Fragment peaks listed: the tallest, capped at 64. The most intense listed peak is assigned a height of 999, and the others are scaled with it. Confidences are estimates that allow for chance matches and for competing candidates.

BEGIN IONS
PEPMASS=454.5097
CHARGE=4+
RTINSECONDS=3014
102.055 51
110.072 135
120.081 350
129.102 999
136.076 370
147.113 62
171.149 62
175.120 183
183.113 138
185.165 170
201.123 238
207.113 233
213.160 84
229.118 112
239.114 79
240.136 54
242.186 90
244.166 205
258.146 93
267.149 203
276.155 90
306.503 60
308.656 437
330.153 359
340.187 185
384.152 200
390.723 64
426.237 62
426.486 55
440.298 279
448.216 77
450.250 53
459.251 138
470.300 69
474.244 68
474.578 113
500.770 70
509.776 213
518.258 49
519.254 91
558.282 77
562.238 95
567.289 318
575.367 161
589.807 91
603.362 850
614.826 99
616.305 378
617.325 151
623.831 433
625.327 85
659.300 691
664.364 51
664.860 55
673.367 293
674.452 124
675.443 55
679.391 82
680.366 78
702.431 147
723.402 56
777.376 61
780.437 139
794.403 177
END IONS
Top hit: LKEVVLDTHTTQFKR
Confidence: 99%
Competing matches: none
Modified residues: none | Chemical formula: C81H135N23O24 | Calculated mass: 1814.0050 Da | Error: +2.6 ppm | Bonds covered: 10 of 14 | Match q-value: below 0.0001 | Protein match: 1-phosphatidylinositol 4,5-bisphosphate phosphodiesterase beta-3 (Plcb3, P51432) | Location: 1068-1082
Fragment ions:
102.055 immonium E
110.072 immonium H
120.081 immonium F
175.120 y1
242.186 b2
306.503 y7+++
340.187 y8+++
390.723 y6++
426.237 y14++++
426.486 y14++++ iso1
450.250 p-NH3++++
459.251 y7++
470.300 b4
500.770 y8-H2O++
509.776 y8++
558.282 y9-H2O++
567.289 y9++
614.826 y10-H2O++
623.831 y10++
664.364 y11-H2O++
664.860 y11-NH3++
673.367 y11++
679.391 y5
780.437 y6

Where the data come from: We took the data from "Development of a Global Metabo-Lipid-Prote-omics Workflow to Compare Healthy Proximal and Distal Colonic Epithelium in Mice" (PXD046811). The biological source of the sample is Mus musculus. Recorded for this sample: genotype: wild type; health: healthy. Protein cleavage by trypsin. Which instrument and fragmentation? Q Exactive HF-X and HCD.